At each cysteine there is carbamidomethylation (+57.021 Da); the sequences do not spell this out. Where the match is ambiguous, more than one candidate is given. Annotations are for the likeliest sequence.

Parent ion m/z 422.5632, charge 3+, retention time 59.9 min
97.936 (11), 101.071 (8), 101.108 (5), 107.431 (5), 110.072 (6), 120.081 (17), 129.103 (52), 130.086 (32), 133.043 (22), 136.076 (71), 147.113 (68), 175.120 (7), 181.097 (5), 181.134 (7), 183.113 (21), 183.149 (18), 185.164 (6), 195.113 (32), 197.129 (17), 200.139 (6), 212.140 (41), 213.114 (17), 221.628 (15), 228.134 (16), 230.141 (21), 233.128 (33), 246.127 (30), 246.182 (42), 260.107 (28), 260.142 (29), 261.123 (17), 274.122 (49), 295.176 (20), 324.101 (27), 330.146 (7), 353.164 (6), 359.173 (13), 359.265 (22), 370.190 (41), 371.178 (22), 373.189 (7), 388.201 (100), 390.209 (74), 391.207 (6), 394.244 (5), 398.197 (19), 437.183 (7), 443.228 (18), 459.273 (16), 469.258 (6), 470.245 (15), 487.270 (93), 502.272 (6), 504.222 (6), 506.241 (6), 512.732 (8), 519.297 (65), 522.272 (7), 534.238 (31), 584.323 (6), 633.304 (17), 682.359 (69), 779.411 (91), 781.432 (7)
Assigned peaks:
m/z 147.113: y1 +K
m/z 246.182: y2 +V
m/z 359.265: y3 +I
m/z 519.297: y4 +C
m/z 682.359: y5 +Y
m/z 779.411: y6 +P
m/z 390.209: y6^2+
m/z 260.142: b2 +KM
m/z 388.201: b3 +Q
m/z 487.270: b4 +V
m/z 584.323: b5 +P
m/z 129.103: y1-18
m/z 130.086: y1-17
m/z 502.272: y4-17
m/z 370.190: b3-18
m/z 371.178: b3-17
m/z 469.258: b4-18
m/z 470.245: b4-17
m/z 101.108: a1
m/z 459.273: a4
m/z 197.129: int. VP
m/z 200.139: int. QV-28
m/z 228.134: int. QV
m/z 233.128: int. PY-28
m/z 246.127: int. CI-28
m/z 260.107: int. MQ
m/z 261.123: int. PY
m/z 274.122: int. CI
m/z 324.101: int. YC
m/z 359.173: int. MQV
m/z 373.189: int. CIV
m/z 437.183: int. YCI
m/z 534.238: int. PYCI
m/z 633.304: int. PYCIV
m/z 101.071: imm. Q
m/z 133.043: imm. C(cam)
m/z 136.076: imm. Y
Best candidate: KMQVPYCIVK
Est. probability: 99%
Also possible: n/a
Mods: only the fixed ones
Calculated monoisotopic mass: 1264.6672 Da
Precursor error: +0.5 ppm
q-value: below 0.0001
Protein: 60S ribosomal protein L7a (NEMVEDRAFT_v1g236492, A7RN14)
Location: 176-185
Taxon: Nematostella vectensis
Residues the ladder does not order: K1-M2

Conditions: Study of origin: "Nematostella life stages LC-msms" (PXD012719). This one is from Nematostella vectensis. Digest: trypsin. Acquired on Q Exactive with HCD.